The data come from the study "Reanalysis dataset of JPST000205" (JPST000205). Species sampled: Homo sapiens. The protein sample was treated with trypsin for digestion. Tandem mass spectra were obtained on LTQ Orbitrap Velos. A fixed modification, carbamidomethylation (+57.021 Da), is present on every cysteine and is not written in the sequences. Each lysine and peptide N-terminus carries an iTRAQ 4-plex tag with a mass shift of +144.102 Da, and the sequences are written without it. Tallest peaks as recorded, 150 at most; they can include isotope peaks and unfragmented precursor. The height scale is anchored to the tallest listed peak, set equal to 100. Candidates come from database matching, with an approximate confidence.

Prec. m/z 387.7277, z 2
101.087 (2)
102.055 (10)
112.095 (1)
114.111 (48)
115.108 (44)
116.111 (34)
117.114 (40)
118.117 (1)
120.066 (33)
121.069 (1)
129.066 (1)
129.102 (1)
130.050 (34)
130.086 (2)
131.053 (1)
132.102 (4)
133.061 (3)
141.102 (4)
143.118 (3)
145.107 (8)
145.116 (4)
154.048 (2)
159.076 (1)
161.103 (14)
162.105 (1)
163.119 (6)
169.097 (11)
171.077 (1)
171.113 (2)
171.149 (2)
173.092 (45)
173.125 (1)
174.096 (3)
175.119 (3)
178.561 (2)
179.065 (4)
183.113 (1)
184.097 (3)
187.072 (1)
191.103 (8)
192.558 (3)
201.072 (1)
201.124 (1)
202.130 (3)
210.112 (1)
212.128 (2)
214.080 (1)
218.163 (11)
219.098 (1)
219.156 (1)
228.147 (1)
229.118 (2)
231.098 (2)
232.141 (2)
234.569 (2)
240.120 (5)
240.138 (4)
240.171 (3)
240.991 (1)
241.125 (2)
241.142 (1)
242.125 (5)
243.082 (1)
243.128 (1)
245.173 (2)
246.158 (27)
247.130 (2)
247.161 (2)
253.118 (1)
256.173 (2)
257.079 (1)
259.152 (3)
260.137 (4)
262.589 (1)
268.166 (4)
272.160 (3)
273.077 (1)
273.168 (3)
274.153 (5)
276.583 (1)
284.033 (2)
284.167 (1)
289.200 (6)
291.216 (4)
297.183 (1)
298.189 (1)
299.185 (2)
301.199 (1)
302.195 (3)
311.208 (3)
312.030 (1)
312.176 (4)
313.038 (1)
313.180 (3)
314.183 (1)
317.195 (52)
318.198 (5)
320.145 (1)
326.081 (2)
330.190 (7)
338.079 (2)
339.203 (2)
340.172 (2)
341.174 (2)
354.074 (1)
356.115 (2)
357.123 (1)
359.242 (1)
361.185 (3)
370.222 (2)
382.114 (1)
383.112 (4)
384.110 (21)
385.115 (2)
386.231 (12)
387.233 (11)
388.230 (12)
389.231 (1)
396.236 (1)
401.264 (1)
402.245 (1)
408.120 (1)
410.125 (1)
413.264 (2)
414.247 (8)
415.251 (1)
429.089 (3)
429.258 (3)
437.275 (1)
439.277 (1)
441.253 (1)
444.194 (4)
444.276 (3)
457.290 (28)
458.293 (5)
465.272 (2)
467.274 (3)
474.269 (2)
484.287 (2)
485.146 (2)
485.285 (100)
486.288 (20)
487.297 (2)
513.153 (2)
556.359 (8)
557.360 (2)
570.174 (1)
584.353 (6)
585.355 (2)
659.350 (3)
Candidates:
1. TAPAVAT | 95%
Modifications: only the fixed ones | Mass error: +0.4 ppm | Bonds covered: 6 of 6 | From protein: Phospholipid phosphatase-related protein type 2 (PLPPR2, Q96GM1) | Residues: 337-343 | Protein's organism: Homo sapiens | Order not fixed by the main ion series: none
Interpreted peaks:
485.285: b4
317.195: b2
114.111: reporter
173.092: y2-H2O
115.108: reporter
117.114: reporter
116.111: reporter
120.066: y1
457.290: a4
246.158: b1
486.288: b4 isotope
169.097: int. AP
218.163: a1
102.055: y1-H2O
556.359: a5
414.247: b3
191.103: y2
584.353: b5
289.200: a2
458.293: a4 isotope
318.198: b2 isotope
268.166: int. PAV
141.102: int. AP-CO
174.096: y2-H2O isotope
467.274: b4-H2O
272.160: y3-H2O
143.118: int. AV-CO
299.185: b2-H2O
247.161: b1 isotope
557.360: a5 isotope
585.355: b5 isotope
339.203: int. APAV
171.113: int. AV
396.236: b3-H2O
415.251: b3 isotope
121.069: y1 isotope
118.117: reporter isotope